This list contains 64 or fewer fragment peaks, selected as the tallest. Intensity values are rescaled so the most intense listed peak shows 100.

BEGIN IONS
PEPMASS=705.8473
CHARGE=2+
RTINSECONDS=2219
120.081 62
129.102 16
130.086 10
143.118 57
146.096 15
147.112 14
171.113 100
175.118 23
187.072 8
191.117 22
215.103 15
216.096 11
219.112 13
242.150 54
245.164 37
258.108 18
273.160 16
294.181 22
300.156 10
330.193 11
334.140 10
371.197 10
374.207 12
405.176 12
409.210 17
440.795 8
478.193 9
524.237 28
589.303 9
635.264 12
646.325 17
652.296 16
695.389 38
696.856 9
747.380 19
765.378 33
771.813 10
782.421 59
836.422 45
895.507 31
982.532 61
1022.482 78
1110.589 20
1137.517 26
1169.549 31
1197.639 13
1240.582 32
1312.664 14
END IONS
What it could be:
  AVAFGEALQDDFK 0.99
Modified residues: none | Formula: C64H95N15O21 | Error: -1.9 ppm | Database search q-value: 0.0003 | Order taken from the database: A1-V2, G5-E6
Fragment annotation:
- 171.113: b2+
- 1022.482: y9+
- 120.081: immonium F
- 143.118: a2+
- 242.150: b3+
- 836.422: y7+
- 765.378: y6+
- 1240.582: y11+
- 1169.549: y10+
- 524.237: y4+
- 294.181: y2+
- 191.117: AF-CO internal
- 258.108: GEA internal
- 646.325: b7+
- 409.210: y3+
- 652.296: y5+
- 129.102: y1-H2O+
- 147.112: y1+
- 219.112: AF internal
- 635.264: y5-NH3+
- 405.176: AFGE internal
- 334.140: FGE internal
- 130.086: y1-NH3+
- 187.072: GE internal

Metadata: The peptides result from digestion with trypsin. Instrument: Q Exactive HF, HCD.